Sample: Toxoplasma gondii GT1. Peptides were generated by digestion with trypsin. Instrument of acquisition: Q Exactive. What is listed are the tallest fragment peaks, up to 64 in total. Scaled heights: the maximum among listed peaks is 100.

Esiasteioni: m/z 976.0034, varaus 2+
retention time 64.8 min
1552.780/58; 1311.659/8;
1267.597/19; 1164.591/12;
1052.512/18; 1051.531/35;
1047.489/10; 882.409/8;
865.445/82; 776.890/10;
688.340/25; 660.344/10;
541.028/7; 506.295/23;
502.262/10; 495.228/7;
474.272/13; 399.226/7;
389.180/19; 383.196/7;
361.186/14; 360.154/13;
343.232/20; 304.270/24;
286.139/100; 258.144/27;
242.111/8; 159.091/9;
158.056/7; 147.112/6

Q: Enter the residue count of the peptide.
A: It has 17 residues.

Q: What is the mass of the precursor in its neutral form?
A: 1949.992 Da, i.e. (m/z − 1.00728) × 2.

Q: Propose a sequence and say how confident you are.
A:
  DGIIPSGFLWPFDYPVK [99%]

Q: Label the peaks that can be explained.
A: 147.112 -> y1, 159.091 -> immonium W, 242.111 -> internal PSG, 258.144 -> a3, 286.139 -> b3, 343.232 -> y3, 360.154 -> internal PFD, 389.180 -> internal PSGF, 399.226 -> b4, 502.262 -> internal PSGFL, 506.295 -> y4, 688.340 -> internal PSGFLW, 776.890 -> y13²⁺, 865.445 -> y7, 1051.531 -> y8, 1164.591 -> y9, 1311.659 -> y10, 1552.780 -> y13

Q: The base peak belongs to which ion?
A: At m/z 286.139 the ion is b3, which denotes the first 3 residues (DGI), charge 1+.

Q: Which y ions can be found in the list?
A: y1, y3, y4, y7, y8, y9, y10 and y13.

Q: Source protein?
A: Uncharacterized protein (TGGT1_217480, S7WHL4), residues 801 to 817.